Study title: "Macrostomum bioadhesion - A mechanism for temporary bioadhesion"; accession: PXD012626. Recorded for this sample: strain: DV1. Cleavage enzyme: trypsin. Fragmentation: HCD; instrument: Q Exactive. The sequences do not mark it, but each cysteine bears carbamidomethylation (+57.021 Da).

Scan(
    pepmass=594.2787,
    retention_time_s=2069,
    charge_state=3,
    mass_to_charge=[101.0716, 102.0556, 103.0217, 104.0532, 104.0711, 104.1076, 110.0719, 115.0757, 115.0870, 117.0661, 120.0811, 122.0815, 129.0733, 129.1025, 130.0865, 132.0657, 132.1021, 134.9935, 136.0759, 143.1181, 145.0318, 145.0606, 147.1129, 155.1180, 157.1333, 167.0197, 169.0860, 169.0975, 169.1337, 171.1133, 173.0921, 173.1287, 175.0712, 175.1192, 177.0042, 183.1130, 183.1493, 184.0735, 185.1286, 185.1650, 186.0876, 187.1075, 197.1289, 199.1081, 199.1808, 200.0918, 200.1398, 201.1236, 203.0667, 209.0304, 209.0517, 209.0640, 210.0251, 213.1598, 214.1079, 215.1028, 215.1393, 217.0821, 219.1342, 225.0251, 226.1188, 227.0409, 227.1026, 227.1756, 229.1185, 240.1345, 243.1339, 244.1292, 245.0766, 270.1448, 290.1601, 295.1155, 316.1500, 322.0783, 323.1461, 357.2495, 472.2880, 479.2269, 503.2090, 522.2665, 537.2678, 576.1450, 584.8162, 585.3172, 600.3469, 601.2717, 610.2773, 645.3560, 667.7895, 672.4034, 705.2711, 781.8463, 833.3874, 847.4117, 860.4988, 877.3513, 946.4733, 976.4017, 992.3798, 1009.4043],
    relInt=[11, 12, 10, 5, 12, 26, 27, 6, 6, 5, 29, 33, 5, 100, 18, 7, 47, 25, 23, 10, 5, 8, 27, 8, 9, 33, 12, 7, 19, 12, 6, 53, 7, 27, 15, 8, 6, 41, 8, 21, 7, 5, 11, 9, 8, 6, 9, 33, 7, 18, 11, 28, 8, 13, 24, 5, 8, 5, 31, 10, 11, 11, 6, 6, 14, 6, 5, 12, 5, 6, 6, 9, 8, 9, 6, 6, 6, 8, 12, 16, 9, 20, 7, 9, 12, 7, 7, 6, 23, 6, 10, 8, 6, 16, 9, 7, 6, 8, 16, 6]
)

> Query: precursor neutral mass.
Using (m/z − 1.00728) × 3, the mass is 1779.814 Da.

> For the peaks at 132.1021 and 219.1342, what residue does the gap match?
The two peaks differ by 87.0321; this matches serine (S), residue mass 87.0320.

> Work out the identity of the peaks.
* 132.1021 = y1
* 219.1342 = y2
* 145.0606 = b2
* 503.2090 = b5
* 705.2711 = b7
* 877.3513 = b9
* 992.3798 = b10
* 610.2773 = b12^2
* 667.7895 = b13^2
* 781.8463 = b15^2
* 201.1236 = y2-H2O
* 316.1500 = y3-H2O
* 601.2717 = b12-H2O^2
* 117.0661 = a2

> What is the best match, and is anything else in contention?
1. SGDKDSDTADKVDIDSI, probability 90%